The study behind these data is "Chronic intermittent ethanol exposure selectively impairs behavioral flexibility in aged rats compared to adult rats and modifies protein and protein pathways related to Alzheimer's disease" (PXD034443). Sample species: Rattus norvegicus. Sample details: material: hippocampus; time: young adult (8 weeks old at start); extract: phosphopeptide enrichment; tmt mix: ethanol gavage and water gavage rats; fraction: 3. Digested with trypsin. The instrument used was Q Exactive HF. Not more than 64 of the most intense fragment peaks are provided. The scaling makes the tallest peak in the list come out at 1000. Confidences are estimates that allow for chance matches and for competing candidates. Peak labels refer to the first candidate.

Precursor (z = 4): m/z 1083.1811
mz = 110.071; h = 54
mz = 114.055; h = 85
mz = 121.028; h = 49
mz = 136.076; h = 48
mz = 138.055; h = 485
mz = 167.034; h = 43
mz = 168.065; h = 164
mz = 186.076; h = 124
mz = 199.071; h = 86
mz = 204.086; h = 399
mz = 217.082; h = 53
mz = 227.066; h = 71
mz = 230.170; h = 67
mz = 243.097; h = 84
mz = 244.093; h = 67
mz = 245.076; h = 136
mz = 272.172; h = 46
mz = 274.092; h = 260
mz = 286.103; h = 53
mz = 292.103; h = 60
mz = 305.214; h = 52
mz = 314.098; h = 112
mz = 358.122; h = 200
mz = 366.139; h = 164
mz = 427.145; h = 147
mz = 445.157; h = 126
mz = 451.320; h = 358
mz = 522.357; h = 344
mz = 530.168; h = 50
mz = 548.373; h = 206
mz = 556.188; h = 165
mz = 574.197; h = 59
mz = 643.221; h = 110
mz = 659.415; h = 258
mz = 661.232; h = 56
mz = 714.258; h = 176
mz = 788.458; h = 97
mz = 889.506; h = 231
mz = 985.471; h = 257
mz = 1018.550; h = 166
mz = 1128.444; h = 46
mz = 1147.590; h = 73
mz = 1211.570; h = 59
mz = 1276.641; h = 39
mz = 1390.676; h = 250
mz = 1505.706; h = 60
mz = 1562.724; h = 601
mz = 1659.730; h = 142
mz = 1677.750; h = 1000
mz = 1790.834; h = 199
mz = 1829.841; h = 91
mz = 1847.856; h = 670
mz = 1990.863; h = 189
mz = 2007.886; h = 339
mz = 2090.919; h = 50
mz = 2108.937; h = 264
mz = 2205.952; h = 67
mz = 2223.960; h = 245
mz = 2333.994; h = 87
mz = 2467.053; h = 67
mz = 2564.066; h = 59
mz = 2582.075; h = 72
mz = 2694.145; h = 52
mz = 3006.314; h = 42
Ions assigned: 1677.750 is y12, 1847.856 is y14, 1562.724 is y11, 451.320 is y1, 522.357 is y2, 2007.886 is y15, 659.415 is y3, 1390.676 is y9, 889.506 is y5, 358.122 is b3, 1790.834 is y13, 1990.863 is y15-NH3, 714.258 is b7-H2O, 1018.550 is y6, 556.188 is b5-H2O, 427.145 is b4-H2O, 1659.730 is y12-H2O, 245.076 is internal ED, 445.157 is b4, 643.221 is b6-H2O, 788.458 is y4, 1829.841 is y14-H2O, 2333.994 is y18-H3PO4, 199.071 is internal SE-H2O, 114.055 is b1, 243.097 is b2, 1147.590 is y7, 227.066 is internal ED-H2O, 244.093 is internal DQ, 2205.952 is y17-H3PO4, 1505.706 is y10, 2564.066 is y20-H3PO4, 574.197 is b5, 661.232 is b6, 110.071 is imm(H), 217.082 is internal SE, 305.214 is cleaved tag, 2090.919 is y16-H3PO4, 1128.444 is b11-H3PO4, 3006.314 is y24-H3PO4, 1276.641 is y8
Match: [+42.0106]-AEDSESAAS[+79.9663]QQSLELDDQDT[+79.9663]C[+57.0215]GIDGDNEEETEHAK[+304.2071] (45%); or [+42.0106]-AEDSESAAS[+79.9663]QQS[+79.9663]LELDDQDTC[+57.0215]GIDGDNEEETEHAK[+304.2071] (45%); or [+42.0106]-AEDSESAASQQS[+79.9663]LELDDQDT[+79.9663]C[+57.0215]GIDGDNEEETEHAK[+304.2071] (10%)
The doubt is over which residue is modified.
Organism: Rattus norvegicus | Precursor neutral mass: 4328.695 Da